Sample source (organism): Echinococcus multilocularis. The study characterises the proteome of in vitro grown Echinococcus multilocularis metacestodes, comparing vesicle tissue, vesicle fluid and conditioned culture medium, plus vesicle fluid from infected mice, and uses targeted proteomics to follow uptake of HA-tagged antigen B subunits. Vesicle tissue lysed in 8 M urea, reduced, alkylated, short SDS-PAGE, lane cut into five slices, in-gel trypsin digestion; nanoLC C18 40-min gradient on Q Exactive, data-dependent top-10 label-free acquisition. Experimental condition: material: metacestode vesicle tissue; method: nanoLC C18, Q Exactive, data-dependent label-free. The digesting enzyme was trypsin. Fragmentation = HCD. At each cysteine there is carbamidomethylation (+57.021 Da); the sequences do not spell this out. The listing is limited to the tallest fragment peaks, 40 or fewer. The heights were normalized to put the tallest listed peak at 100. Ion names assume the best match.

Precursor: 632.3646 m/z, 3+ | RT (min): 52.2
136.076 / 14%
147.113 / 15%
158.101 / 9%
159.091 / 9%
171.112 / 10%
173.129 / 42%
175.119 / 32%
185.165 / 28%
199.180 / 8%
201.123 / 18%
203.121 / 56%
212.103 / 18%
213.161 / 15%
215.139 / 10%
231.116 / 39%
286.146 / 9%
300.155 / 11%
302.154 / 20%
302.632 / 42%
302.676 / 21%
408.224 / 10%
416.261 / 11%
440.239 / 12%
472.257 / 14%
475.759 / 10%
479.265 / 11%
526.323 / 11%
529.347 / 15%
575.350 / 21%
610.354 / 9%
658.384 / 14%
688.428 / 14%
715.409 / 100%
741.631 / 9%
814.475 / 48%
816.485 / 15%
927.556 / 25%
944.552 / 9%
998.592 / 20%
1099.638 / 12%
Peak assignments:
ion	m/z
int. VA	171.112
y1	175.119
int. LV-CO	185.165
a2	203.121
int. PN	212.103
int. LV	213.161
int. LT	215.139
b2	231.116
y3-NH3	286.146
int. GEI	300.155
b3	302.154
y4	416.261
b5	472.257
y5	529.347
int. PNLTAL	610.354
y6	658.384
y7	715.409
y8	814.475
y9	927.556
y10	998.592
y11	1099.638
Peptide candidates: {"MVAVAPNLTALVGEILGAR": "almost certain"}
Molecular formula: C84H147N23O24S | Calculated monoisotopic mass: 1894.0710 Da | Precursor mass error: +0.5 ppm | Intensity explained: 63% | Cleavages seen: 12 of 18 | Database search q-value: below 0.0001 | Protein match: Nucleolar protein 58 (EmuJ_000897200, A0A068YGH8) | Residues: 281-299 | Species: Echinococcus multilocularis | Order taken from the database: M1-V2, V4-A5, P6-L8, L16-A18